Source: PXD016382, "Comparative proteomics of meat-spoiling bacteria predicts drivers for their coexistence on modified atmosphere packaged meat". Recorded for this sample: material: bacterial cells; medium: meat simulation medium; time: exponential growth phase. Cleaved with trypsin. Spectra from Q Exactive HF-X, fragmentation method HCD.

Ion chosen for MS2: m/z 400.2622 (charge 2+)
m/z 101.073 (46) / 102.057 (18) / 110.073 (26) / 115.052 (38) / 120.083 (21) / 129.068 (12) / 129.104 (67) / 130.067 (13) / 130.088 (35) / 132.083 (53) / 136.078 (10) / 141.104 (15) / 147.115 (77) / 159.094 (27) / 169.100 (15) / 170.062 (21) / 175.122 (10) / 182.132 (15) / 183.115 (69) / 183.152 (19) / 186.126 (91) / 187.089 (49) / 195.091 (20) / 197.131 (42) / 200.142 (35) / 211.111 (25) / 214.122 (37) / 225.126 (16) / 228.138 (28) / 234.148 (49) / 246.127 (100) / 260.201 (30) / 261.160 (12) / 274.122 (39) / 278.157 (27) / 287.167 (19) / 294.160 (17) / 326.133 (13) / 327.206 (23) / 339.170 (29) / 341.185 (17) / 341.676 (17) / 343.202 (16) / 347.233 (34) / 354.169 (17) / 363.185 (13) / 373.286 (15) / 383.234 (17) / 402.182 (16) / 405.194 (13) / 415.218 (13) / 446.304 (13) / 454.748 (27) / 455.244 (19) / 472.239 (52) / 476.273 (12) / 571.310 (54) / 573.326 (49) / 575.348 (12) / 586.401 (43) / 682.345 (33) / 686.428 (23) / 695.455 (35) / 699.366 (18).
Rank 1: NVNVIIK
How sure: 0.80
Runners-up: NVVNLLK (0.10)
The fragments do not clearly separate these candidates.
What each peak is, assuming the first:
m/z 101.073 (46) [?] / 102.057 (18) [?] / 110.073 (26) [?] / 115.052 (38) [?] / 120.083 (21) [?] / 129.068 (12) [?] / 129.104 (67) [y1-H2O] / 130.067 (13) [?] / 130.088 (35) [y1-NH3] / 132.083 (53) [?] / 136.078 (10) [?] / 141.104 (15) [?] / 147.115 (77) [y1] / 159.094 (27) [?] / 169.100 (15) [?] / 170.062 (21) [?] / 175.122 (10) [?] / 182.132 (15) [?] / 183.115 (69) [?] / 183.152 (19) [?] / 186.126 (91) [a2] / 187.089 (49) [?] / 195.091 (20) [?] / 197.131 (42) [?] / 200.142 (35) [?] / 211.111 (25) [?] / 214.122 (37) [b2] / 225.126 (16) [?] / 228.138 (28) [?] / 234.148 (49) [?] / 246.127 (100) [?] / 260.201 (30) [y2] / 261.160 (12) [?] / 274.122 (39) [?] / 278.157 (27) [?] / 287.167 (19) [?] / 294.160 (17) [?] / 326.133 (13) [?] / 327.206 (23) [?] / 339.170 (29) [?] / 341.185 (17) [?] / 341.676 (17) [?] / 343.202 (16) [?] / 347.233 (34) [?] / 354.169 (17) [?] / 363.185 (13) [?] / 373.286 (15) [y3] / 383.234 (17) [?] / 402.182 (16) [?] / 405.194 (13) [?] / 415.218 (13) [?] / 446.304 (13) [?] / 454.748 (27) [?] / 455.244 (19) [?] / 472.239 (52) [?] / 476.273 (12) [?] / 571.310 (54) [?] / 573.326 (49) [?] / 575.348 (12) [?] / 586.401 (43) [y5] / 682.345 (33) [?] / 686.428 (23) [?] / 695.455 (35) [?] / 699.366 (18) [?].